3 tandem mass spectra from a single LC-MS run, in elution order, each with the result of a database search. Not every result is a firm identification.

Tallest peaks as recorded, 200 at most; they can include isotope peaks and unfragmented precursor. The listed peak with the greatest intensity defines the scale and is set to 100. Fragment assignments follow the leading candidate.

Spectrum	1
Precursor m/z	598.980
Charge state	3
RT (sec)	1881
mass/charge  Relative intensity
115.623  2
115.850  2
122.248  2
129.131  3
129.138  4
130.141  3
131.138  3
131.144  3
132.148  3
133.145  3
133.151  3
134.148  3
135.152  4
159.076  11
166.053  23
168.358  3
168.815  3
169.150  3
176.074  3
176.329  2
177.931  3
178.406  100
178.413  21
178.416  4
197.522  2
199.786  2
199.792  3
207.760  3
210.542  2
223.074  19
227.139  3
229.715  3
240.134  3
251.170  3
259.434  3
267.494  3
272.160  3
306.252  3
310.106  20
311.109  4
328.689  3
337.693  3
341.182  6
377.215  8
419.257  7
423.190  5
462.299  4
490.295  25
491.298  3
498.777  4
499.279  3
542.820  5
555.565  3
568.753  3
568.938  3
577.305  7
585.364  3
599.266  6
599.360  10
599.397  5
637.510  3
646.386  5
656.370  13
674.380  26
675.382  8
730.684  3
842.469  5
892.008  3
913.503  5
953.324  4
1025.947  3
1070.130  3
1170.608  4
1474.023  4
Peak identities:
674.380	b4+
490.295	b2+
166.053	y1+
310.106	y3+
223.074	y2+
656.370	b4-H2O+
159.076	y2-CH4SO+
675.382	b4+ iso1
419.257	b1+
341.182	internal-PAAT
842.469	b6+
913.503	b7+
646.386	a4+
423.190	y4+
129.138	reporter ion
311.109	y3+ iso1
1170.608	b10-H2O+
462.299	a2+
135.152	reporter ion
130.141	reporter ion
131.144	reporter ion
491.298	b2+ iso1
133.151	reporter ion
240.134	internal-PAA
133.145	reporter ion
134.148	reporter ion
129.131	reporter ion
272.160	internal-SIA
132.148	reporter ion
131.138	reporter ion
Top candidate: [TMTpro]-NAPSPAATSSIAISGM[Oxidation] (confidence 0.99)

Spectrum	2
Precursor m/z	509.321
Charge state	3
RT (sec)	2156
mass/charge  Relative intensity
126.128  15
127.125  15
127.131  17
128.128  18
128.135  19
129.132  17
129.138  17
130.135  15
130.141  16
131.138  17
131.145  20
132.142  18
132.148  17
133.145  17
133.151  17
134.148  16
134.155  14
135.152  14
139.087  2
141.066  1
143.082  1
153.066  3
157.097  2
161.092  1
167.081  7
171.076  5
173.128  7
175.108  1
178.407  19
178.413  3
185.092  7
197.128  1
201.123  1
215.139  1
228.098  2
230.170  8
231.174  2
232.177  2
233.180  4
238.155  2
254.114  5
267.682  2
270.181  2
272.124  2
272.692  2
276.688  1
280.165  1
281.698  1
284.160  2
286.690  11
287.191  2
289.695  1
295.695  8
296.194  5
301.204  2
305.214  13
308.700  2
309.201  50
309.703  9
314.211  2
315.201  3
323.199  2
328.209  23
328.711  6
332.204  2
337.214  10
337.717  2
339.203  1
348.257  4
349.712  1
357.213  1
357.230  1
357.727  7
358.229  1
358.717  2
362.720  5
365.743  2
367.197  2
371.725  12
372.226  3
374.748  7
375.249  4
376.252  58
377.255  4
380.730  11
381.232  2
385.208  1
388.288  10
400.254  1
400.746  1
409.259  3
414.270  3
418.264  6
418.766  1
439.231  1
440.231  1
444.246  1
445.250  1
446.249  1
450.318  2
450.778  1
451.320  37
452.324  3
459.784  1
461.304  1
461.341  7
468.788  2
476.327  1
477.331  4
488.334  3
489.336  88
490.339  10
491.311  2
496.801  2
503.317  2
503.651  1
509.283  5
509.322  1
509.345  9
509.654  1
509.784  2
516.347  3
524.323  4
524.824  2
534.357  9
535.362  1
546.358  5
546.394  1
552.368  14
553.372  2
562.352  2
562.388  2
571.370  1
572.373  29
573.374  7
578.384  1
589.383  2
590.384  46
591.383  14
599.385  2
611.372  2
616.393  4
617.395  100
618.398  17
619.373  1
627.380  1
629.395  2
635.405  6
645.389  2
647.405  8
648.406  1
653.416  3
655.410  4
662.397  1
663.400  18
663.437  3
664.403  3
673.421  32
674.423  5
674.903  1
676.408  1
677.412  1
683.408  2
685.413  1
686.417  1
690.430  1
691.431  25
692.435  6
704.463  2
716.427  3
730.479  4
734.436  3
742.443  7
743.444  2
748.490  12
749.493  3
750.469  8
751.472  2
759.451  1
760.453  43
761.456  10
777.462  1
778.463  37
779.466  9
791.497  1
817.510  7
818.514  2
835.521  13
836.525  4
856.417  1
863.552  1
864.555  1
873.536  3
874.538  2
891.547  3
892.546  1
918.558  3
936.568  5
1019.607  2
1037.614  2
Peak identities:
617.395	y3-H2O+
489.336	b2+
376.252	b1+
309.201	y3-H2O++
590.384	b3+
760.453	b5-H2O+
778.463	b5+
451.320	y1+
673.421	b4-H2O+
572.373	b3-H2O+
691.431	b4+
131.145	reporter ion
128.135	reporter ion
128.128	reporter ion
132.142	reporter ion
129.132	reporter ion
133.151	reporter ion
129.138	reporter ion
618.398	y3-H2O+ iso1
127.131	reporter ion
131.138	reporter ion
133.145	reporter ion
132.148	reporter ion
130.141	reporter ion
134.148	reporter ion
130.135	reporter ion
127.125	reporter ion
126.128	reporter ion
134.155	reporter ion
135.152	reporter ion
591.383	b3+ iso1
305.214	whole tag
835.521	y5+
748.490	y4+
490.339	b2+ iso1
761.456	b5-H2O+ iso1
779.466	b5+ iso1
309.703	y3-H2O++ iso1
534.357	y2+
750.469	a5+
817.510	y5-H2O+
185.092	internal-TT[Dehydrated]
374.748	y4++
461.341	a2+
573.374	b3-H2O+ iso1
173.128	internal-SL-CO
167.081	internal-TT[Dehydrated]-H2O
692.435	b4+ iso1
635.405	y3+
418.264	y5++
674.423	b4-H2O+ iso1
936.568	y6+
348.257	a1+
377.255	b1+ iso1
730.479	y4-H2O+
836.525	y5+ iso1
375.249	y4++ iso1
452.324	y1+ iso1
516.347	y2-H2O+
873.536	b6-H2O+
749.493	y4+ iso1
409.259	y5-H2O++
918.558	y6-H2O+
663.437	a4+
891.547	b6+
751.472	a5+ iso1
1037.614	y7+
267.682	y2++
562.388	a3+
468.788	y6++
1019.607	y7-H2O+
365.743	y4-H2O++
874.538	b6-H2O+ iso1
503.317	parent-H2O+++
157.097	internal-TT[Dehydrated]-CO
818.514	y5-H2O+ iso1
863.552	a6+
418.766	y5++ iso1
509.654	parent+++ iso1
509.322	parent+++
197.128	internal-IT-H2O
503.651	parent-H2O+++ iso1
459.784	y6-H2O++
535.362	y2+ iso1
215.139	internal-IT
864.555	a6+ iso1
385.208	internal-SLTT[Dehydrated]
201.123	internal-SL
892.546	b6+ iso1
Top candidate: [TMTpro]-AITTSLTT[Dehydrated]K[TMTpro] (confidence 0.65) or [TMTpro]-AITTSLT[Dehydrated]TK[TMTpro] (confidence 0.25)
The fragments leave the site open.

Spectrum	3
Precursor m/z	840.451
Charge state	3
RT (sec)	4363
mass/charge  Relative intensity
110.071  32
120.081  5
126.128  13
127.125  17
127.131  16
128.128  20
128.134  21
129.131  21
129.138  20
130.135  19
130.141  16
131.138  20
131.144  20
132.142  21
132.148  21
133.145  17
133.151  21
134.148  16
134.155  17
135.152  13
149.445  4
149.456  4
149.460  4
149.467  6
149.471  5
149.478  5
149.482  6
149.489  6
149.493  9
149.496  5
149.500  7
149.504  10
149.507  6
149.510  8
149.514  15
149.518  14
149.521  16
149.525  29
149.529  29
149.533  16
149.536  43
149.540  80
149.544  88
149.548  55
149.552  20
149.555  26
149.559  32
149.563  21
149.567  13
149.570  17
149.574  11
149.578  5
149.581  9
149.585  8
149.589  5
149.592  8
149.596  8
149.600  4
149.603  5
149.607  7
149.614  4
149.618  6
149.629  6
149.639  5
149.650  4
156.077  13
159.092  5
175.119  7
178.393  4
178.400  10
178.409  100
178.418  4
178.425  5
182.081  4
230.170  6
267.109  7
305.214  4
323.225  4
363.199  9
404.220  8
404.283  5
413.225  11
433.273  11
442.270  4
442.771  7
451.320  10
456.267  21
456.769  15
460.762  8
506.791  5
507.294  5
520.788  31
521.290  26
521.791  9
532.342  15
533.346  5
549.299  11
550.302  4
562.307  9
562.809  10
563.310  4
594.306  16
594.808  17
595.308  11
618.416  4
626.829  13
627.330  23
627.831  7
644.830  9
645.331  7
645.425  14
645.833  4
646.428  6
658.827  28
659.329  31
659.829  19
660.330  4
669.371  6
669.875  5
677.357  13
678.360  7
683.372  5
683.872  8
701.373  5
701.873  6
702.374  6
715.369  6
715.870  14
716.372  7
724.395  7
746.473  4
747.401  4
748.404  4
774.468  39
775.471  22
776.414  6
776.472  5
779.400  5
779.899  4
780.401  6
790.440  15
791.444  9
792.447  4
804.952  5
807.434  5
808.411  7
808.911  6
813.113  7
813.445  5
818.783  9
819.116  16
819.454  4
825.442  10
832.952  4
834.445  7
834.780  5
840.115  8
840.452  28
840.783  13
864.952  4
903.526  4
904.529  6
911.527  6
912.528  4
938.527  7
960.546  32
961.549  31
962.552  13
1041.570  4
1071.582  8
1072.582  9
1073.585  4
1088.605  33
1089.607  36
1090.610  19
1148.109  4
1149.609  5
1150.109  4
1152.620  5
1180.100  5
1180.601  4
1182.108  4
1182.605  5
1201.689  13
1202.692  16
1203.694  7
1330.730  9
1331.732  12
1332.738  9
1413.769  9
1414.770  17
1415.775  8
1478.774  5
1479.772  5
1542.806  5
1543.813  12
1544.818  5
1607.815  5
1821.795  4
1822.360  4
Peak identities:
774.468	b4+
1089.607	y10+ iso1
1088.605	y10+
110.071	immonium H
960.546	y9+
520.788	b6++
961.549	y9+ iso1
659.329	b8++ iso1
658.827	b8++
521.290	b6++ iso1
775.471	b4+ iso1
128.134	reporter ion
132.142	reporter ion
129.131	reporter ion
456.267	b5++
132.148	reporter ion
133.151	reporter ion
128.128	reporter ion
131.144	reporter ion
129.138	reporter ion
131.138	reporter ion
1090.610	y10+ iso2
130.135	reporter ion
659.829	b8++ iso2
594.808	b7++ iso1
127.125	reporter ion
134.155	reporter ion
1414.770	y13-CH4SO+ iso1
133.145	reporter ion
1202.692	y11+ iso1
130.141	reporter ion
134.148	reporter ion
594.306	b7++
127.131	reporter ion
532.342	b2+
456.769	b5++ iso1
790.440	y7+
715.870	b9++ iso1
645.425	b3+
126.128	reporter ion
135.152	reporter ion
677.357	y6+
1201.689	y11+
962.552	y9+ iso2
1543.813	y14-CH4SO+ iso1
1331.732	y12+ iso1
549.299	y5+
595.308	b7++ iso2
433.273	b1+
1330.730	y12+
521.791	b6++ iso2
363.199	y3+
1072.582	y10-NH3+ iso1
1413.769	y13-CH4SO+
791.444	y7+ iso1
1332.738	y12+ iso2
1415.775	y13-CH4SO+ iso2
1071.582	y10-NH3+
1203.694	y11+ iso2
716.372	b9++ iso2
678.360	y6+ iso1
175.119	y1+
904.529	y8+ iso1
911.527	b5+
715.369	b9++
780.401	b10++ iso2
646.428	b3+ iso1
1544.818	y14-CH4SO+ iso2
779.400	b10++
776.472	b4+ iso2
1542.806	y14-CH4SO+
533.346	b2+ iso1
660.330	b8++ iso3
792.447	y7+ iso2
550.302	y5+ iso1
305.214	whole tag
903.526	y8+
912.528	b5+ iso1
746.473	a4+
779.899	b10++ iso1
1073.585	y10-NH3+ iso2
Top candidate: [TMTpro]-QVLEHEM[Oxidation]EIQGLLQSVSTR selected as M+2 (confidence 0.99)

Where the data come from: This sample is of Homo sapiens origin. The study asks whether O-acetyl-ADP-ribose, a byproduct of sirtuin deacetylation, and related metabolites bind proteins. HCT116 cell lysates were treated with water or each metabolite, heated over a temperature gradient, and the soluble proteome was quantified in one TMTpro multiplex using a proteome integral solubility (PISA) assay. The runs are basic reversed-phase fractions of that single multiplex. enzyme=trypsin. Fragmentation by HCD; spectra measured on Orbitrap Fusion Lumos.